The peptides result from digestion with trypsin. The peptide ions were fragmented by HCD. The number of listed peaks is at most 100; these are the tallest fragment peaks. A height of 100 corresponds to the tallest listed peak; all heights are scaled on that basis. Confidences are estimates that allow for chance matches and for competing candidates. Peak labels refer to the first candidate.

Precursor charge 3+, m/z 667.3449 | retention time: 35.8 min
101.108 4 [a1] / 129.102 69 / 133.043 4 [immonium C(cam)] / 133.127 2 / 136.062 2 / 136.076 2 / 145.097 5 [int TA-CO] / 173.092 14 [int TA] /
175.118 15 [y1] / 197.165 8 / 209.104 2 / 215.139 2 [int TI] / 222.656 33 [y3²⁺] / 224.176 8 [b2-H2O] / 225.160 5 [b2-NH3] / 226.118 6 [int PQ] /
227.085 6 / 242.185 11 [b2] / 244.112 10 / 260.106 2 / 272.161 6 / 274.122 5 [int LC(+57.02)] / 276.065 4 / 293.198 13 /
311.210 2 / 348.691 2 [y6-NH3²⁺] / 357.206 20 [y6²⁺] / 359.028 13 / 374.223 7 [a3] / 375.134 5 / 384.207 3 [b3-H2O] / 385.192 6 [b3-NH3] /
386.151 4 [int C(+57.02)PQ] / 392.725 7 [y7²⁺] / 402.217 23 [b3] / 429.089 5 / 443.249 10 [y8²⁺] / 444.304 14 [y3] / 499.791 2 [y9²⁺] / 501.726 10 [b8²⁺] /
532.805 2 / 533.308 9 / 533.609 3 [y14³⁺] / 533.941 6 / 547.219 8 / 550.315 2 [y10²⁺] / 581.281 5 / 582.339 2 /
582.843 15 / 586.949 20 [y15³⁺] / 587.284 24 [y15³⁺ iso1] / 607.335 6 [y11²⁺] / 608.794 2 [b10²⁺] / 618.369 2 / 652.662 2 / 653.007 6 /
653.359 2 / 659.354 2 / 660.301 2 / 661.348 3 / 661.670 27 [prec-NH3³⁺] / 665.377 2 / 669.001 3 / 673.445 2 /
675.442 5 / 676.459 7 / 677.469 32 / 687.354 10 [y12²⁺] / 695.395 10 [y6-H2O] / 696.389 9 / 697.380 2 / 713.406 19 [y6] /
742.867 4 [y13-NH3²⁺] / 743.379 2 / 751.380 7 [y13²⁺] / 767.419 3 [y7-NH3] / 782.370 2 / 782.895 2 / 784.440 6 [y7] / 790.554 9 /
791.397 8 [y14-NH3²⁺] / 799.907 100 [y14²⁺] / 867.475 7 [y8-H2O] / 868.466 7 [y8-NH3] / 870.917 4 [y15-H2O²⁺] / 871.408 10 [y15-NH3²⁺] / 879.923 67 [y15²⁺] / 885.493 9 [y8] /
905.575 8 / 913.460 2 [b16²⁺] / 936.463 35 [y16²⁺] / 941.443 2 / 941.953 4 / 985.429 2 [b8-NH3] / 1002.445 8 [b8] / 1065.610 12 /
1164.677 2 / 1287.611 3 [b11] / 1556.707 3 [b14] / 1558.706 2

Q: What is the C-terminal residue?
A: Arginine, i.e. R.

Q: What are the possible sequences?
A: KLC(+57.02)PQC(+57.02)NTITAPGDLRR
Match confidence: very strong